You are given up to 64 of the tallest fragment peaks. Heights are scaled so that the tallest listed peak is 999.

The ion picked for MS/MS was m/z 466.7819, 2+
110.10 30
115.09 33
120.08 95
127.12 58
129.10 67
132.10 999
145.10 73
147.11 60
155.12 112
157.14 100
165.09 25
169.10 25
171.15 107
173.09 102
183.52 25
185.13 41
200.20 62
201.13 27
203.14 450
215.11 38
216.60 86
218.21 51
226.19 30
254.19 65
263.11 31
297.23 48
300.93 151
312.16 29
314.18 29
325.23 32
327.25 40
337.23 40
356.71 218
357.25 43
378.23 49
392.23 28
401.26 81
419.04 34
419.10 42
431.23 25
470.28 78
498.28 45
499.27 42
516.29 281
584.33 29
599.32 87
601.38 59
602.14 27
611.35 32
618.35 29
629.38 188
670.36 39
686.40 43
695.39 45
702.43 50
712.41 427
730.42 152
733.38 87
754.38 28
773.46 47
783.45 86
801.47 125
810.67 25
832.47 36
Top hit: [Delta:H(2)C(2)]-KVFDLTAL (80%)
Measured neutral mass: 931.549 Da
Peak identities: 120.08 F immonium; 127.12 a1; 132.10 y1; 145.10 int(TA-CO); 155.12 b1; 173.09 int(TA); 185.13 y2-H2O; 203.14 y2; 226.19 a2; 254.19 b2; 263.11 int(FD); 356.71 b6-H2O++; 392.23 b7-H2O++; 401.26 b3; 498.28 b4-H2O; 499.27 b4-NH3; 516.29 b4; 611.35 b5-H2O; 629.38 b5; 702.43 a6; 712.41 b6-H2O; 730.42 b6; 783.45 b7-H2O; 801.47 b7

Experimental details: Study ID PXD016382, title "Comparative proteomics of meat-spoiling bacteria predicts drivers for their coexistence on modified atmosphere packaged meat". Recorded for this sample: material: bacterial cells; medium: meat simulation medium; time: exponential growth phase. Digestion of the proteins employed trypsin. Acquisition details: instrument Q Exactive HF-X, fragmentation HCD.